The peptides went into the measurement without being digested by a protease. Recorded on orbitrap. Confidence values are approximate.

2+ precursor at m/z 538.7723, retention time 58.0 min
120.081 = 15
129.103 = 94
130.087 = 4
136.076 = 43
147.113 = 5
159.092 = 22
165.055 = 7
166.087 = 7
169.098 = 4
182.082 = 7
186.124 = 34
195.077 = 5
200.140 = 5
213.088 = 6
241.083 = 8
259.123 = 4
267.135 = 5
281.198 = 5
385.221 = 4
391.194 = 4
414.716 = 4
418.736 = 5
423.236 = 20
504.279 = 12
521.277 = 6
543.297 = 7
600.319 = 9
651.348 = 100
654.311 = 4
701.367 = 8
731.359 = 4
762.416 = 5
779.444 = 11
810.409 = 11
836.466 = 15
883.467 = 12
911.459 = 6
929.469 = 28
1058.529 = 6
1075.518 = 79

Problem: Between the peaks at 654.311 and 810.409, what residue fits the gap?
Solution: The interval measures 156.098 and matches arginine (R), residue mass 156.101.

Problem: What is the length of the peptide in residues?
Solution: The peptide is 9 residues long.

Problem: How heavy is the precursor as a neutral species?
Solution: 1075.530 Da, which is the difference m/z − 1.00728 multiplied by 2.

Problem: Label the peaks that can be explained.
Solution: 166.087 -> y(1) +F, 267.135 -> y(2) +T, 423.236 -> y(3) +R, 651.348 -> y(5) +LD, 779.444 -> y(6) +K, 836.466 -> y(7) +G, 418.736 -> y(7)^2, 241.083 -> b(2) +[Gln->pyro-Glu]-QE, 654.311 -> b(6), 810.409 -> b(7) +R, 911.459 -> b(8) +T, 762.416 -> y(6)-17, 521.277 -> b(5)-18, 213.088 -> a(2), 883.467 -> a(8), 385.221 -> int LDR, 120.081 -> imm. F

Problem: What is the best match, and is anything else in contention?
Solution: [Gln->pyro-Glu]-QEGKLDRTF (99%)

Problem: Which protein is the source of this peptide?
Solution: NADH dehydrogenase [ubiquinone] 1 beta subcomplex subunit 4 (NDUFB4, O95168), residues 117 to 125.

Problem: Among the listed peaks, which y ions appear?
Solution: y1, y2, y3, y5, y6 and y7.

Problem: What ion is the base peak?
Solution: m/z 651.348 is y(5): the last 5 residues (LDRTF), charge 1+.